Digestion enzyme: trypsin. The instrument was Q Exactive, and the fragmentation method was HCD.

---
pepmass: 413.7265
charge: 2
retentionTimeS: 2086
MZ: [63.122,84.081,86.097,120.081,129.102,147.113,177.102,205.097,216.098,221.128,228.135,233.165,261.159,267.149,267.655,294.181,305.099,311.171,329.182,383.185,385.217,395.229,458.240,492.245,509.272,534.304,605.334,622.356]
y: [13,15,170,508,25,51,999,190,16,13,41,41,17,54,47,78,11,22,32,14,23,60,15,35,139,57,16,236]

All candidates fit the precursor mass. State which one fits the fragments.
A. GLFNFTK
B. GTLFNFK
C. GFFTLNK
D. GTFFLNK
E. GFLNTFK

Choice E, GFLNTFK.

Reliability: 99%
Fragment annotation: 177.102 a2, 120.081 immonium F, 622.356 y5, 205.097 b2, 86.097 immonium L/I, 509.272 y4, 294.181 y2, 395.229 y3, 147.113 y1, 228.135 internal LN, 233.165 internal FL-CO, 492.245 y4-NH3, 329.182 internal LNT, 129.102 y1-H2O, 385.217 y6^2, 311.171 internal LNT-H2O, 261.159 internal FL, 605.334 y5-NH3, 216.098 internal NT, 84.081 immonium K-NH3